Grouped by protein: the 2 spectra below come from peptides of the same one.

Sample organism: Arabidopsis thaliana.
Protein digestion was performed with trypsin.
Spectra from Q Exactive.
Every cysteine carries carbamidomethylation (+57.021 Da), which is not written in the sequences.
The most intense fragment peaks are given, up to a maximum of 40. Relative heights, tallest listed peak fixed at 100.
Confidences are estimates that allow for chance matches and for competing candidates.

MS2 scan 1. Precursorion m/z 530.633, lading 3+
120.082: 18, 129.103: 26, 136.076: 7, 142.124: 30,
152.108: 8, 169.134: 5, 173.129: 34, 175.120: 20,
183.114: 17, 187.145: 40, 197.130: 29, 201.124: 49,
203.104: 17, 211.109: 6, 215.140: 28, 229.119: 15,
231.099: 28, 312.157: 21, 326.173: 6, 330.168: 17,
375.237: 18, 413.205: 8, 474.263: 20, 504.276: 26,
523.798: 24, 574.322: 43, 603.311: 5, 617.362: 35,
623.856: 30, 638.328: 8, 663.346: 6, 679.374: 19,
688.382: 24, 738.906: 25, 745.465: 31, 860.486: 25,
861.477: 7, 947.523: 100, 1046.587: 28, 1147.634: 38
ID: LTEVTVSDKLESLR
Confidence in the match: 99%
Could also be: none
Marked peaks:
173.129  int. VT-CO
175.120  y1
183.114  int. VT-H2O
187.145  a2
197.130  b2-H2O
201.124  int. VT
203.104  int. TE-CO
211.109  int. EV-H2O
215.140  b2
229.119  int. EV
231.099  int. TE
312.157  int. TEV-H2O
326.173  b3-H2O
330.168  int. TEV
375.237  y3
474.263  y8(2+)
504.276  y4
523.798  y9(2+)
574.322  y10(2+)
617.362  y5
623.856  y11(2+)
679.374  y12-H2O(2+)
688.382  y12(2+)
738.906  y13(2+)
745.465  y6
860.486  y7
947.523  y8
1046.587  y9
1147.634  y10

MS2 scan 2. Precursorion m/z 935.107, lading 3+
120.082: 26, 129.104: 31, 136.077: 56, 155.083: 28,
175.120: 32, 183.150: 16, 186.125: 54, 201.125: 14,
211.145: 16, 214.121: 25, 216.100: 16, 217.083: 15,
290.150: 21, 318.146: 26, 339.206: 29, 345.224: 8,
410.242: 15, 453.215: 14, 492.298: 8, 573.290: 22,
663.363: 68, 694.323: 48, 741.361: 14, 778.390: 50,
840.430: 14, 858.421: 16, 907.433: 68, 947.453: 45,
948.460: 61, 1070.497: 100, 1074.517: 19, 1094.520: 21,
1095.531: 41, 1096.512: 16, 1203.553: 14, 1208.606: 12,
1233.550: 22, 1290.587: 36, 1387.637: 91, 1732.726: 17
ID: NVPLQATM(+15.99)TVTDEPGYYEDGNFGIR
Confidence in the match: 99%
Could also be: none
Marked peaks:
120.082  F immonium
136.077  Y immonium
155.083  int. PG
175.120  y1
183.150  int. PL-CO
186.125  a2
201.125  int. TV
211.145  int. PL
214.121  b2
217.083  int. TD
318.146  int. PGY
339.206  int. PLQ
345.224  y3
410.242  int. PLQA
492.298  y4
663.363  y6
694.323  y12(2+)
778.390  y7
907.433  y8
1070.497  y9
1233.550  y10
1290.587  y11
1387.637  y12

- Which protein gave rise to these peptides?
  Aminopeptidase P1 (APP1, F4JQH3).

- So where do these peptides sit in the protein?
  LTEVTVSDKLESLR (382-395), NVPLQATMTVTDEPGYYEDGNFGIR (537-561).

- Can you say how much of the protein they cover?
  Sequence coverage is 6% (39 of 645 residues).